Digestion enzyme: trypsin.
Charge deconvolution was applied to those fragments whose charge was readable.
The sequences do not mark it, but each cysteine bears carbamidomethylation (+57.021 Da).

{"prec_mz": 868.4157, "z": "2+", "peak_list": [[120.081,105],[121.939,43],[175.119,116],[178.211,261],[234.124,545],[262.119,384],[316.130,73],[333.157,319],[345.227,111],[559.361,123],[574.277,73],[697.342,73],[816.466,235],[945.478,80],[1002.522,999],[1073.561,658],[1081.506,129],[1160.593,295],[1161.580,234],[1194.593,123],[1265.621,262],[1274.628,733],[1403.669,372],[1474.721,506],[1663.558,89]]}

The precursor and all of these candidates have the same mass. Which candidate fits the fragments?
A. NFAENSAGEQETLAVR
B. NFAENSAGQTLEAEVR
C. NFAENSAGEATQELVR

Answer: A

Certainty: very strong, 99%
Marked peaks:
120.081: immonium F
175.119: y1
234.124: a2
262.119: b2
316.130: b3-NH3
333.157: b3
345.227: y3
559.361: y5
816.466: y7
1002.522: y9
1073.561: y10
1160.593: y11
1274.628: y12
1403.669: y13
1474.721: y14